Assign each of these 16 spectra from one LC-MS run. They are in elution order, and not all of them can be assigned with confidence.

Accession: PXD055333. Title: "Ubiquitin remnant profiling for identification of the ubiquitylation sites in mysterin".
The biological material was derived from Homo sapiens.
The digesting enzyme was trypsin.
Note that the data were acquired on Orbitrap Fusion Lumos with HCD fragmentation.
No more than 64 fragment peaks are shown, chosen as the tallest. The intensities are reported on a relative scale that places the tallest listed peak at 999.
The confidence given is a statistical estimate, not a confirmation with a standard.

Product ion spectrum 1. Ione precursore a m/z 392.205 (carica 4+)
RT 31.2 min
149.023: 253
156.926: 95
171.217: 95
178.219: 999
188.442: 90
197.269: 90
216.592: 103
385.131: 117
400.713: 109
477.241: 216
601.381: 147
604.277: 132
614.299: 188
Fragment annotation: 477.241 -> y_4, 614.299 -> y_5 +H, 385.131 -> b_3 +C[+57.0215]SH
ID: C[+57.0215]SHLLVK[+114.0429]HSQSR, 90%

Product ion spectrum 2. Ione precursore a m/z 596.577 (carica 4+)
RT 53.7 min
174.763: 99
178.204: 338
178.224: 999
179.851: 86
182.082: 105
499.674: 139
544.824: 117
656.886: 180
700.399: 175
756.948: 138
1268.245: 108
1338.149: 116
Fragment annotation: 656.886 -> y_11++, 700.399 -> y_12++ +S, 756.948 -> y_13++ +L
ID: GTDTQTPAVLSPSK[+114.0429]TQATLKPK, 25%; or GTDTQTPAVLSPSKTQATLK[+114.0429]PK, 25%; or GTDTQTPAVLSPSKTQATLKPK[+114.0429], 10%; or anything else, 40%

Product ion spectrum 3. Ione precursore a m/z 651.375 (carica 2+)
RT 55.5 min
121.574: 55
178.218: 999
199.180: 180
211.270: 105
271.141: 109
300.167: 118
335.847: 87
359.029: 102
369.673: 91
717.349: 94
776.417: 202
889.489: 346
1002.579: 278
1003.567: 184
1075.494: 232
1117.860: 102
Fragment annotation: 776.417 -> y_7, 889.489 -> y_8 +I, 1002.579 -> y_9 +L, 300.167 -> b_2 +GK[+114.0429]
ID: GK[+114.0429]LIDIVSSQK, 90%

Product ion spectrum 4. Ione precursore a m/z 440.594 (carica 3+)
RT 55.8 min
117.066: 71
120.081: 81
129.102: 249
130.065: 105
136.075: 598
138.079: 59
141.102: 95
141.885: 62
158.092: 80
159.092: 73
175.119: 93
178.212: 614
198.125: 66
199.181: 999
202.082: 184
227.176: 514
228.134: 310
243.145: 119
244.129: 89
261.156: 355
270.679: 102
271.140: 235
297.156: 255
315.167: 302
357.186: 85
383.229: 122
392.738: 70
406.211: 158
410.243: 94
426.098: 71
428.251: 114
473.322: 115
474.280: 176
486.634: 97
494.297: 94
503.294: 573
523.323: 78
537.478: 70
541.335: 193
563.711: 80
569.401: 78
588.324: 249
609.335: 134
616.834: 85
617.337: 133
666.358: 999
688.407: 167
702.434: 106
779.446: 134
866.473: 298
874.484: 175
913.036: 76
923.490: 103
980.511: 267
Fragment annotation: 261.156 -> y_2 +NK, 503.294 -> y_3 +K[+114.0429], 666.358 -> y_4 +Y, 779.446 -> y_5 +L, 866.473 -> y_6 +S, 980.511 -> y_7 +N, 227.176 -> b_2 +LI, 541.335 -> b_5 +INS, 129.102 -> y_1-H2O, 243.145 -> y_2-H2O, 244.129 -> y_2-NH3, 523.323 -> b_5-H2O, 199.181 -> a_2, 202.082 -> internal-NS, 228.134 -> internal-IN, 297.156 -> internal-INS-H2O, 315.167 -> internal-INS, 357.186 -> internal-K[+114.0429]N, 406.211 -> internal-YK[+114.0429], 428.251 -> internal-IINS, 136.075 -> Y immonium
ID: LIINSLYK[+114.0429]NK, 99%

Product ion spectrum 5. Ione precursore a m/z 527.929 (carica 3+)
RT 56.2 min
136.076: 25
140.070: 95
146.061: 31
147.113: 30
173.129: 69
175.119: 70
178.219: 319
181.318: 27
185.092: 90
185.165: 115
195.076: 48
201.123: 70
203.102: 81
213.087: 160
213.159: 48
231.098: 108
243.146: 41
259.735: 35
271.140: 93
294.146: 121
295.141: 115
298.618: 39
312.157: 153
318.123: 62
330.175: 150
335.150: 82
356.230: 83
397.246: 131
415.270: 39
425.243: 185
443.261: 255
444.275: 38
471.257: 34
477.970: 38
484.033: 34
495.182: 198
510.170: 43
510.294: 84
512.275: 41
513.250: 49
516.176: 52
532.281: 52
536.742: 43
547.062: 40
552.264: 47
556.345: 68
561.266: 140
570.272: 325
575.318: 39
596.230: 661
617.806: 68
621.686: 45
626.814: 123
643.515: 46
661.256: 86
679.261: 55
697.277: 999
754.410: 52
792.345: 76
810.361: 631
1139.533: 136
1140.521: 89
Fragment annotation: 175.119 -> y_1 +R, 335.150 -> y_2 +C[+57.0215], 495.182 -> y_3 +C[+57.0215], 596.230 -> y_4 +T, 298.618 -> y_4++, 697.277 -> y_5 +T, 810.361 -> y_6 +L, 1139.533 -> y_8 +SK[+114.0429], 570.272 -> y_8++, 626.814 -> y_9++ +I, 231.098 -> b_2 +ET, 443.261 -> b_7++, 318.123 -> y_2-NH3, 679.261 -> y_5-H2O, 792.345 -> y_6-H2O, 561.266 -> y_8-H2O++, 617.806 -> y_9-H2O++, 213.087 -> b_2-H2O, 312.157 -> b_3-H2O, 425.243 -> b_4-H2O, 512.275 -> b_5-H2O, 754.410 -> b_6-H2O, 203.102 -> a_2, 173.129 -> internal-TV-CO, 185.165 -> internal-VI-CO, 201.123 -> internal-TV, 213.159 -> internal-VI, 356.230 -> internal-K[+114.0429]L, 556.345 -> internal-ISK[+114.0429]L
ID: ETVISK[+114.0429]LTTC[+57.0215]C[+57.0215]R, 99%

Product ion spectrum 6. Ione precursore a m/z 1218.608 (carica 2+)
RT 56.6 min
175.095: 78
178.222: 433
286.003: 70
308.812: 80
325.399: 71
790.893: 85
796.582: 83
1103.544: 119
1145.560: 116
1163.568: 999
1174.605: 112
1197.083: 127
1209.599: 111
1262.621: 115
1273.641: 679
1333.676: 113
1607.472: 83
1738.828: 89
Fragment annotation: 1163.568 -> y_10, 1333.676 -> y_12 +AV, 1738.828 -> y_15 +EEF, 1103.544 -> b_8, 1273.641 -> b_10 +AV, 1145.560 -> b_19++, 1209.599 -> p-H2O++
ID: TPK[+114.0429]EKEEFAVPENSSVQQFK, 50%; or TPKEK[+114.0429]EEFAVPENSSVQQFK, 40%

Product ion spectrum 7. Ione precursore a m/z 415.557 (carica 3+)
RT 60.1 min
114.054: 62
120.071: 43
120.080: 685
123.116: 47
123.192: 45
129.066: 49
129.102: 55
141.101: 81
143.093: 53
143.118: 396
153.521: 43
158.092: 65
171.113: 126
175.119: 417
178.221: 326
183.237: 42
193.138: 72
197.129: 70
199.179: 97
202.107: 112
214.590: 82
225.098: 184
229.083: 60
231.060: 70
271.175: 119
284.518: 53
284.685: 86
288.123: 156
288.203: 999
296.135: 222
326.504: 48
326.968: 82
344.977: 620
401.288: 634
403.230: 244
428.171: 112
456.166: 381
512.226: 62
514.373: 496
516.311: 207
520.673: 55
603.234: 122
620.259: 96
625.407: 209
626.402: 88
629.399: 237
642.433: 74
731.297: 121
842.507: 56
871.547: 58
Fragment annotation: 175.119 -> y_1 +R, 288.203 -> y_2 +L, 401.288 -> y_3 +I, 514.373 -> y_4 +I, 642.433 -> y_5 +Q, 225.098 -> b_2 +SH, 296.135 -> b_3 +A, 456.166 -> b_4 +C[+57.0215], 603.234 -> b_5 +F, 731.297 -> b_6 +Q, 158.092 -> y_1-NH3, 271.175 -> y_2-NH3, 625.407 -> y_5-NH3, 428.171 -> a_4, 120.080 -> F immonium
ID: SHAC[+57.0215]FQIILR, 99%

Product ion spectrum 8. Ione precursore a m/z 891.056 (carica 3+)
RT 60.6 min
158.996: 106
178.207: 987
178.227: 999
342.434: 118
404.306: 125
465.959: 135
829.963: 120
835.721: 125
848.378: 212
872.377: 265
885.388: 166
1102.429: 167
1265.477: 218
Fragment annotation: 872.377 -> y_6, 1102.429 -> y_8 +DD, 1265.477 -> y_9 +Y, 885.388 -> p-NH3+++
ID: [+42.0106]-SHKQIYYSDK[+114.0429]YDDEEFEYR, 40%; or [+42.0106]-SHK[+114.0429]QIYYSDKYDDEEFEYR, 20%; or anything else, 40%

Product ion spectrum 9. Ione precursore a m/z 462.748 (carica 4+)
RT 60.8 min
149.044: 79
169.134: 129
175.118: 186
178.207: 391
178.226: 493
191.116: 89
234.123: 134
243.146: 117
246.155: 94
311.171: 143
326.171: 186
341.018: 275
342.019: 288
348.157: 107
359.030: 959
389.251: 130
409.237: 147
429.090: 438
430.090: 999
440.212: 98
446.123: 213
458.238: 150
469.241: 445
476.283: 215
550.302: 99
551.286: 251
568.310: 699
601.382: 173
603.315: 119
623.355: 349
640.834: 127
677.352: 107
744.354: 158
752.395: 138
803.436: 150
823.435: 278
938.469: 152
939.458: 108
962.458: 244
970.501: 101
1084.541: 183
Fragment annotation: 389.251 -> y_2 +K[+114.0429]K, 476.283 -> y_3 +S, 623.355 -> y_4 +F, 752.395 -> y_5 +E, 823.435 -> y_6 +A, 970.501 -> y_7 +F, 1084.541 -> y_8 +N, 640.834 -> y_10++ +PV, 243.146 -> b_2 +KN, 469.241 -> b_4 +PE, 568.310 -> b_5 +V, 550.302 -> b_5-H2O, 551.286 -> b_5-NH3, 311.171 -> internal-PVN, 326.171 -> internal-PEV, 348.157 -> internal-FAE, 440.212 -> internal-NPEV, 458.238 -> internal-PVNF
ID: KNPEVPVNFAEFSK[+114.0429]K, 98%

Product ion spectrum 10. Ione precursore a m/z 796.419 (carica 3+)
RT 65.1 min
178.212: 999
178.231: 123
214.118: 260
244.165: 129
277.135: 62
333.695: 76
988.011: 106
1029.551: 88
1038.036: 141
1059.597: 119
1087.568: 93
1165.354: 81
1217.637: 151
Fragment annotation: 244.165 -> y_2 +PK, 1217.637 -> y_13, 1038.036 -> y_20++, 1087.568 -> y_21++ +V, 214.118 -> b_2 +VN
ID: VNVTTLQDGK[+114.0429]GTGSADSIATLPK, 60%; or anything else, 40%

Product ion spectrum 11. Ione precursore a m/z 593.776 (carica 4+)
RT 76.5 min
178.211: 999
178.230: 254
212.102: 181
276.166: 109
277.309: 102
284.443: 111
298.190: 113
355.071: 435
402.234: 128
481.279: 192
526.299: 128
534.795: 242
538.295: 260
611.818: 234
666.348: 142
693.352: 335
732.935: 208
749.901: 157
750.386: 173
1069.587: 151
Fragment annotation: 402.234 -> y_4, 538.295 -> y_8++, 611.818 -> y_9++ +F, 693.352 -> y_10++ +Y, 749.901 -> y_11++ +L
ID: ADQEGDEELYFHFK[+114.0429]FPGTK, 90%

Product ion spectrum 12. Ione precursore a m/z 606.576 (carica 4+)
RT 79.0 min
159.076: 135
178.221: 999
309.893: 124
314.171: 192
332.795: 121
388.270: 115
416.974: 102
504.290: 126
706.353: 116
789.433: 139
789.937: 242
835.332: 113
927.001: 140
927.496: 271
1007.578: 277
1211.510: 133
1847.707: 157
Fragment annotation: 1007.578 -> y_8, 504.290 -> y_8++, 789.433 -> y_12++, 927.001 -> y_14++ +FQ, 159.076 -> b_2 +SA, 314.171 -> internal-VDV, 789.937 -> y_12++ 13C, 927.496 -> y_14++ 13C
ID: SAVDVVFQAQK[+114.0429]EPHPLQFLR, 60%; or anything else, 40%

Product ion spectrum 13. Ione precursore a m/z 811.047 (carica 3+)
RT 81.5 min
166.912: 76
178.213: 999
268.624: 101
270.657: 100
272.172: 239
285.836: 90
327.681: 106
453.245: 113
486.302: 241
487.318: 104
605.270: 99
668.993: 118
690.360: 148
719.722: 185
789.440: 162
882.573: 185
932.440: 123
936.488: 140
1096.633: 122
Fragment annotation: 690.360 -> y_5, 789.440 -> y_6 +V, 936.488 -> y_7 +F
ID: AEKEC[+57.0215]K[+114.0429]IEYDDFVEC[+57.0215]LLR, 30%; or AEK[+114.0429]EC[+57.0215]KIEYDDFVEC[+57.0215]LLR, 30%; or anything else, 40%

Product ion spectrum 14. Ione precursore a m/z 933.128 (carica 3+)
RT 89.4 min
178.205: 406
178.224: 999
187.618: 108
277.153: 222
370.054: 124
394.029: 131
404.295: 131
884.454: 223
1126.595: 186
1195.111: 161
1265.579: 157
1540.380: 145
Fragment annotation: 884.454 -> y_8, 277.153 -> b_2 +IY, 1126.595 -> b_10
ID: IYVASVHQDLSDDDIK[+114.0429]SVFEAFGK, 60%; or anything else, 40%

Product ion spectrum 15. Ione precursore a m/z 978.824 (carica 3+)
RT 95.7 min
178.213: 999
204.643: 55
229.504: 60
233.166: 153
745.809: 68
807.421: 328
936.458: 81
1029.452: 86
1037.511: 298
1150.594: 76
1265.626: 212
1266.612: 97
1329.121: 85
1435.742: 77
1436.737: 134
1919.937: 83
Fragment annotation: 807.421 -> y_6, 936.458 -> y_7 +E, 1037.511 -> y_8 +T, 1150.594 -> y_9 +I, 1265.626 -> y_10 +D, 1435.742 -> y_12 +GI, 233.166 -> a_2, 1436.737 -> y_12 13C
ID: FIDPLAK[+114.0429]EEENVGIDITEPLYMQR, 90%

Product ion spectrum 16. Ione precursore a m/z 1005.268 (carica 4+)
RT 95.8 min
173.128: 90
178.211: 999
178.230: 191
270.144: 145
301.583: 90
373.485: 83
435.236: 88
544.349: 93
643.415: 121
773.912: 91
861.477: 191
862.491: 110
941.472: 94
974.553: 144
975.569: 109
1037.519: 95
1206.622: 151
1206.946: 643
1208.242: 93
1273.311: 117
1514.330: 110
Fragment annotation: 544.349 -> y_5, 643.415 -> y_6 +V, 861.477 -> y_8 +SM, 974.553 -> y_9 +I, 773.912 -> y_14++, 1206.622 -> y_31+++, 1273.311 -> y_33+++ +SL, 270.144 -> b_3-H2O, 173.128 -> a_2
ID: LSSLPFQK[+114.0429]IQHSITAQDHQPTPDSC[+57.0215]IISMVVGQLK, 60%; or anything else, 40%